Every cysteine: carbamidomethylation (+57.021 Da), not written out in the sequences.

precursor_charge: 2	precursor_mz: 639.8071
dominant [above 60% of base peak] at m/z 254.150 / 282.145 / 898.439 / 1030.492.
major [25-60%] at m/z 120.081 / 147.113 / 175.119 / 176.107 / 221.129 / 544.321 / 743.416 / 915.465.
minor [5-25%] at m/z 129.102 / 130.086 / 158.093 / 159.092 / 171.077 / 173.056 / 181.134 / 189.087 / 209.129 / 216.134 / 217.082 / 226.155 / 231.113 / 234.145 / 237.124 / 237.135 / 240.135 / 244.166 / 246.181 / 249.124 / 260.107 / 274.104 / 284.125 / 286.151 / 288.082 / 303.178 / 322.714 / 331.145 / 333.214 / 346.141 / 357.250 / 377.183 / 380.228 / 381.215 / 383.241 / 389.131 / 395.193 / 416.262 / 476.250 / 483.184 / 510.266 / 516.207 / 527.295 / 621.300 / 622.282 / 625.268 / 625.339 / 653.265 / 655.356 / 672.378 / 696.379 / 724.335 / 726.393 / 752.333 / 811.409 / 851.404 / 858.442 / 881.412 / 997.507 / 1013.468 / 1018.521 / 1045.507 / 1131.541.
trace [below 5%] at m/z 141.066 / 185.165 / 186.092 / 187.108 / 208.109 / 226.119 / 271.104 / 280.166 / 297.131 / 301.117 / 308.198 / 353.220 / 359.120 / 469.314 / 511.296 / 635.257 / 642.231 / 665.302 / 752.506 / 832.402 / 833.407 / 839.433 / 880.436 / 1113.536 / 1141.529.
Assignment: FTDGDAQQLQR
Match probability: 99%
Alternative assignments: none found
PTMs: none; Precursor error: -0.3 ppm; Explained intensity: 45%; Source protein: Rap1 GTPase-activating protein 2 (RAP1GAP2, Q684P5)
Peaks accounted for: immonium F = 120.081; y(1)-NH3 = 158.093; DG internal = 173.056; y(1) = 175.119; TD-CO internal = 189.087; TD internal = 217.082; a(2) = 221.129; b(2)-H2O = 231.113; b(2) = 249.124; TDG internal = 274.104; y(2)-NH3 = 286.151; DGD internal = 288.082; y(2) = 303.178; b(3)-H2O = 346.141; DGDA internal = 359.120; TDGD internal = 389.131; y(3) = 416.262; y(4)-NH3 = 527.295; y(4) = 544.321; y(5)-NH3 = 655.356; y(5) = 672.378; y(6)-NH3 = 726.393; y(6) = 743.416; y(7) = 858.442; y(8)-NH3 = 898.439; y(8) = 915.465; y(9)-NH3 = 1013.468; y(9) = 1030.492; y(10)-H2O = 1113.536; y(10) = 1131.541

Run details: Organism: Homo sapiens. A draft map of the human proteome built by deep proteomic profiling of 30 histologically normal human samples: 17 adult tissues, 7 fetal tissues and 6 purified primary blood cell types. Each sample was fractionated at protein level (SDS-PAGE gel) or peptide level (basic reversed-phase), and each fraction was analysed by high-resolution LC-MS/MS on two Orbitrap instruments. Experimental condition: clinical group: histologically normal; time: adult; material: CD4+ T cells; extract: basic reversed-phase peptide fractionation; method: basic reversed-phase fractionation, LTQ Orbitrap Elite; fraction: 22. Ions fragmented via HCD.